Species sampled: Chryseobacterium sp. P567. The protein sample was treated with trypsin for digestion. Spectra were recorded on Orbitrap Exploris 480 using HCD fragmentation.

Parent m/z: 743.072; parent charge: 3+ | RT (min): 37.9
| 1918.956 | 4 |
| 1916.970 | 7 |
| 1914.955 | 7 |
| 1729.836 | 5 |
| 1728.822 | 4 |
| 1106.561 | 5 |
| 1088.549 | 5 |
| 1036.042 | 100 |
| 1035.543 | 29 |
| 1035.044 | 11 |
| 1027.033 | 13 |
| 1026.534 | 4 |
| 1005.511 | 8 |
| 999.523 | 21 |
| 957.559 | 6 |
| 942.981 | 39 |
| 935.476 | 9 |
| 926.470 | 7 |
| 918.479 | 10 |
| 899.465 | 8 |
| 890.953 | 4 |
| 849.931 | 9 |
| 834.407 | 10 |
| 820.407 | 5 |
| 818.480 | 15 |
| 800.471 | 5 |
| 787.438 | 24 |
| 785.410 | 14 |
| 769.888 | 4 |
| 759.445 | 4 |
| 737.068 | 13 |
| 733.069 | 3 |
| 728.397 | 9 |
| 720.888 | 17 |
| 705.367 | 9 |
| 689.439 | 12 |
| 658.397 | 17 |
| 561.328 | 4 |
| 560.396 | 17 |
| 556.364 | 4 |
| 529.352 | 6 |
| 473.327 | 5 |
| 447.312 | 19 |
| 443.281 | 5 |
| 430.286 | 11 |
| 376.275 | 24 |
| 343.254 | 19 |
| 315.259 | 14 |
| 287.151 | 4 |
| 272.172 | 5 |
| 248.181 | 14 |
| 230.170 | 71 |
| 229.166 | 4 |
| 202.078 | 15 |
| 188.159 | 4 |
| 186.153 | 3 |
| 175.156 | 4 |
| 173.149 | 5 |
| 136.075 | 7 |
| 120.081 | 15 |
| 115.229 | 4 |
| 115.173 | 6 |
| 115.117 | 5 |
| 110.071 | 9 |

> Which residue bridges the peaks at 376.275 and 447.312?
Peak-to-peak difference 71.037; matches alanine (A), residue mass 71.037.

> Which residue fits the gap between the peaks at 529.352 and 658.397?
A gap of 129.045 fits glutamate (E), residue mass 129.043.

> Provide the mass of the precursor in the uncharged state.
A neutral mass of 2226.194 Da follows from (m/z − 1.00728) × 3.

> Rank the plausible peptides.
#1 (tmt)-LSVEEMSTFREELAK(tmt) 0.99

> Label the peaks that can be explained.
ion	m/z
immonium F	120.081
intact tag	230.170
a1	315.259
b1	343.254
y1	376.275
b2	430.286
y2	447.312
b3	529.352
y3	560.396
y7++	561.328
b4	658.397
y4	689.439
b10++	705.367
y10++	720.888
precursor-H2O+++	737.068
a5	759.445
b11++	769.888
y11++	785.410
b5	787.438
y5-H2O	800.471
y5	818.480
b12++	834.407
y12++	849.931
b13++	890.953
y13++	899.465
b6	918.479
b14++	926.470
y14++	942.981
y6-NH3	957.559
b7	1005.511
b8-H2O	1088.549
b8	1106.561

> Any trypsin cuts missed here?
Cleavage was missed after R10, for a total of 1.